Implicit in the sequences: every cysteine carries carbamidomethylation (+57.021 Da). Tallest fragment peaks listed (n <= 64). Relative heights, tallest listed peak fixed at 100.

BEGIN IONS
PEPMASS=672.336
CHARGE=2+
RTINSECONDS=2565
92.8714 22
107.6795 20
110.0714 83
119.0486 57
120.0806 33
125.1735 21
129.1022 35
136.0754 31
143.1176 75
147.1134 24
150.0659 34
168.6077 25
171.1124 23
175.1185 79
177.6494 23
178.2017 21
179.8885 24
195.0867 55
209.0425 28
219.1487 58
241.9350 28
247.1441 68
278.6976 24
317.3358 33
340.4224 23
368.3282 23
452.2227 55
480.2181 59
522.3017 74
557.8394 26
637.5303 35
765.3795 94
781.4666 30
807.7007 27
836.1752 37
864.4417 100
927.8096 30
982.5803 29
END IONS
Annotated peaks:
ion	m/z
y1 +R	175.1185
y4 +LYA	522.3017
y6 +QD	765.3795
b2 +GL	171.1124
b5 +DGH	480.2181
a2	143.1176
a5	452.2227
Imm-H	110.0714
Imm-Y	136.0754
Peptide candidates:
  GLDGHVQDLYAR (90%)
PTMs: none
Calculated mass: 1342.6630 Da
Backbone bonds with an ion: 5 of 11
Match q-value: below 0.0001
Protein: YhdP central domain-containing protein (NITMOv2_3250, A0A0K2GFA7)
Taxon: Nitrospira moscoviensis
Neutral mass: 1342.657 Da
Residues the ladder does not order: G1-L2, D3-H5, Q7-D8, L9-A11

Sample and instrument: The sample material stems from Nitrospira moscoviensis. Enzymatic digestion was performed using trypsin. The peptides were measured on Q Exactive.